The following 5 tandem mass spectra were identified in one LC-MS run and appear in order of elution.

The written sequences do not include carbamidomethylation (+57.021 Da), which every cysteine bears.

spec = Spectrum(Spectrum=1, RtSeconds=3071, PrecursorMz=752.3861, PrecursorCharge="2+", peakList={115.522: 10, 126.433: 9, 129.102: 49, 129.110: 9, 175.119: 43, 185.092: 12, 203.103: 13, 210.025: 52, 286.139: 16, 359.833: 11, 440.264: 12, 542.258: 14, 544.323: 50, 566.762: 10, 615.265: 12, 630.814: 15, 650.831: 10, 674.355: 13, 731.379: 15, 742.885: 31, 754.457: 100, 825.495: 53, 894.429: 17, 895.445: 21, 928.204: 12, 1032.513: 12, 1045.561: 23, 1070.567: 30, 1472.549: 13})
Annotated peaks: 175.119 y1 +R | 544.323 y5 | 754.457 y7 +PI | 825.495 y8 +A | 1070.567 y10 +NM | 650.831 y12^2+ +TE | 203.103 b2 +TT | 185.092 b2-18 | 286.139 b3-18 | 742.885 precursor-18^2+
Peptide matches:
1. TTTENMAPIPGSKR as its M+1 isotope, 90%
Bond coverage: 6 of 13; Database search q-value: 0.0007

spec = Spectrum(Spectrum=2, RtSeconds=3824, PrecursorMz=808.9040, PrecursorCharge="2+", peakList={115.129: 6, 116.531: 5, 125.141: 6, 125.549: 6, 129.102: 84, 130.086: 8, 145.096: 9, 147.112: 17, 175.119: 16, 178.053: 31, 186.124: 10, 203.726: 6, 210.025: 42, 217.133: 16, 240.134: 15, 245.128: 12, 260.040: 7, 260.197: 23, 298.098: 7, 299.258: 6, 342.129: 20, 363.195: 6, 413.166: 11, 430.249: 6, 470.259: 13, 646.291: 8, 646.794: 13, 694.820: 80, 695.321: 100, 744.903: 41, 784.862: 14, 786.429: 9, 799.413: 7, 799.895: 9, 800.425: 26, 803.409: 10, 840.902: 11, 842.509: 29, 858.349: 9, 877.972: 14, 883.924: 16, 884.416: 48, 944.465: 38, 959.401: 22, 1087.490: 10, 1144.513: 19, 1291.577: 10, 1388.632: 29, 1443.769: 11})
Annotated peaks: 147.112 y1 +K | 260.197 y2 +L | 858.349 y6 | 959.401 y7 +T | 1087.490 y8 +K | 1144.513 y9 +G | 1291.577 y10 +F | 646.291 y10^2+ | 1388.632 y11 +P | 694.820 y11^2+ | 129.102 y1-18 | 130.086 y1-17 | 799.895 precursor-17^2+ | 646.794 y10^2+ isotope | 695.321 y11^2+ isotope
Peptide matches:
1. KVPFGKTYCCDLK as its M+1 isotope, 99%
Bond coverage: 8 of 12; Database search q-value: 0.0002

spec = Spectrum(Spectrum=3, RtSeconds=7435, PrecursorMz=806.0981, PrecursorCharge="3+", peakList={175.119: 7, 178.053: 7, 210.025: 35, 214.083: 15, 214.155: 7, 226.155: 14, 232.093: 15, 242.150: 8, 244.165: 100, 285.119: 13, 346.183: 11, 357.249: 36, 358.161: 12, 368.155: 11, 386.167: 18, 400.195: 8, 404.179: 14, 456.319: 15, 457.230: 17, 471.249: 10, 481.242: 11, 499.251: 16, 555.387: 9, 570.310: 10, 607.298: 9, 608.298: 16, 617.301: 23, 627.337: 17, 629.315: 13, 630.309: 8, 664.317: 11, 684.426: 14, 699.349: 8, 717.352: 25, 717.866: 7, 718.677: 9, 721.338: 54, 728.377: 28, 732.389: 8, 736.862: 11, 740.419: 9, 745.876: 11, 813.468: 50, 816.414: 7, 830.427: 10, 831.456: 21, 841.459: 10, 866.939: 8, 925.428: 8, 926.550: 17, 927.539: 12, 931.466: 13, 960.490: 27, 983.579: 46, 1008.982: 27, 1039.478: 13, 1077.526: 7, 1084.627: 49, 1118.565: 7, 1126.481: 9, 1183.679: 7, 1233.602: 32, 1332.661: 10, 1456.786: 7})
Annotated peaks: 244.165 y2 +PK | 357.249 y3 +I | 456.319 y4 +V | 555.387 y5 +V | 684.426 y6 +E | 813.468 y7 +E | 926.550 y8 +I | 983.579 y9 +G | 1084.627 y10 +T | 1183.679 y11 +V | 1456.786 y14 +GTD | 232.093 b3 +SGS | 404.179 b5 +AT | 732.389 b8 +LSK | 831.456 b9 +V | 960.490 b10 +E | 1118.565 b12 +GT | 1233.602 b13 +D | 617.301 b13^2+ | 1332.661 b14 +V | 717.352 b15^2+ +T | 745.876 b16^2+ +G | 866.939 b18^2+ +IE | 931.466 b19^2+ +E | 226.155 y2-18 | 214.083 b3-18 | 285.119 b4-18 | 386.167 b5-18 | 499.251 b6-18 | 608.298 b13-18^2+ | 736.862 b16-18^2+ | 358.161 int. EEV | 457.230 int. EEVV
Peptide matches:
1. SGSATLSKVEGTDVTGIEEVVIPK, 99%
Bond coverage: 16 of 23; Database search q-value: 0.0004

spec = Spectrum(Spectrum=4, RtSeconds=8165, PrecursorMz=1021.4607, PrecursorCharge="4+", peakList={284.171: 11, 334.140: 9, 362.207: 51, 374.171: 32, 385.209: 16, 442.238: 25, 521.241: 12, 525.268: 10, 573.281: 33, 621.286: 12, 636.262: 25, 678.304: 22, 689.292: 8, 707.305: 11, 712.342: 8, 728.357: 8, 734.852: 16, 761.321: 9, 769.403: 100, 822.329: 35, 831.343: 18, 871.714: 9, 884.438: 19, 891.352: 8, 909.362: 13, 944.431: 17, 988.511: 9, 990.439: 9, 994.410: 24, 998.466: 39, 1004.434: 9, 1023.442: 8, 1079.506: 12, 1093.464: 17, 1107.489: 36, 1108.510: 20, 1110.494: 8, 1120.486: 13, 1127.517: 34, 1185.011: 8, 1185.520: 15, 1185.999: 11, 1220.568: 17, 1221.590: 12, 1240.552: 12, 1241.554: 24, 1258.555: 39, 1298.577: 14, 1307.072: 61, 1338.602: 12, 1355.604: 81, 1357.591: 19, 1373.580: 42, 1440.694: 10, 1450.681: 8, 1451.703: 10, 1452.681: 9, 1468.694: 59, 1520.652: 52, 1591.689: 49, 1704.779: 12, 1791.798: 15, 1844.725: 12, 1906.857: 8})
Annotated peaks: 284.171 y2 +HK | 442.238 y4 +GT | 573.281 y5 +M | 769.403 y7 +PV | 385.209 y7^2+ | 884.438 y8 +D | 1127.517 y10 +EN | 1258.555 y11 +M | 1373.580 y12 +D | 1520.652 y13 +F | 1591.689 y14 +A | 1704.779 y15 +L | 1791.798 y16 +S | 1906.857 y17 +D | 1120.486 y20^2+ +FDA | 1185.011 y21^2+ +E | 1307.072 y23^2+ +PF | 871.714 y23^3+ | 1240.552 y32^3+ | 362.207 b3 +TFL | 525.268 b4 +Y | 1241.554 b10 | 621.286 b10^2+ | 1355.604 b11 +N | 678.304 b11^2+ | 1468.694 b12 +I | 734.852 b12^2+ | 1110.494 y10-17 | 1298.577 y23-17^2+ | 1338.602 b11-17 | 1450.681 b12-18 | 1079.506 b18-17^2+ | 1440.694 a12 | 334.140 int. FDA | 374.171 int. PFE | 521.241 int. PFEF | 636.262 int. PFEFD | 707.305 int. PFEFDA | 1185.520 y21^2+ isotope
Peptide matches:
1. TFLYSEEQKDNIPFEFDADSLAFDMENDPVMGTHK as its M+2 isotope, 99%
Bond coverage: 20 of 34; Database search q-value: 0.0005

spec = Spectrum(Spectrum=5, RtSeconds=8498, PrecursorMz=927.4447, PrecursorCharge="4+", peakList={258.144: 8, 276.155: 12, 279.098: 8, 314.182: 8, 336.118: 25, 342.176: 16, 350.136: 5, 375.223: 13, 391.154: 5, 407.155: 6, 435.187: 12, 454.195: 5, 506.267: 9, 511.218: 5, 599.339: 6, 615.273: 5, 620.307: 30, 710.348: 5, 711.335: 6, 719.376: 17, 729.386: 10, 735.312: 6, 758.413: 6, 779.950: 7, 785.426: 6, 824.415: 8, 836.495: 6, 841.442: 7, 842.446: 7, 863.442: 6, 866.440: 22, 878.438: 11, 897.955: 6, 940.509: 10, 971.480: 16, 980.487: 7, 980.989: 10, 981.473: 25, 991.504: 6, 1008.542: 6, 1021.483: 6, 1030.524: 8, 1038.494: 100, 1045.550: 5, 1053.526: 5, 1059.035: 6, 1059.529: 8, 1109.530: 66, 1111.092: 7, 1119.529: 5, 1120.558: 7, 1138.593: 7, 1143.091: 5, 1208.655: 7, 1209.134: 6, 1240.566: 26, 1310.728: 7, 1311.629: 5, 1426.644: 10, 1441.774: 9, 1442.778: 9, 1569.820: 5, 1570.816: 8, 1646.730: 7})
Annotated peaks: 276.155 y2 +EK | 375.223 y3 +V | 506.267 y4 +M | 620.307 y5 +N | 719.376 y6 +V | 866.440 y7 +F | 981.473 y8 +D | 1038.494 y9 +G | 1109.530 y10 +A | 1240.566 y11 +M | 1426.644 y13 +DA | 1646.730 y15 +GY | 342.176 b4 | 615.273 b7 +EGS | 841.442 b9 +LI | 940.509 b10 +V | 1310.728 b13 +EKI | 1441.774 b14 +M | 1569.820 b15 +Q | 785.426 b15^2+ | 980.487 b19^2+ | 258.144 y2-18 | 454.195 b5-17 | 511.218 b6-17 | 710.348 b8-18 | 711.335 b8-17 | 824.415 b9-17 | 863.442 b17-18^2+ | 971.480 b19-18^2+ | 314.182 a4 | 279.098 int. YD | 336.118 int. GYD | 350.136 int. YDA | 407.155 int. GYDA | 435.187 int. VGYD | 842.446 b9 isotope | 980.989 b19^2+ isotope | 1442.778 b14 isotope | 1570.816 b15 isotope
Peptide matches:
1. NAGVEGSLIVEKIMQSSSEVGYDAMAGDFVNMVEK as its M+2 isotope, 98%
Bond coverage: 20 of 34; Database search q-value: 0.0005

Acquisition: The study's record names Homo sapiens and Mus musculus. The proteins underwent trypsin digestion. The experiment used Q Exactive as its mass spectrometer.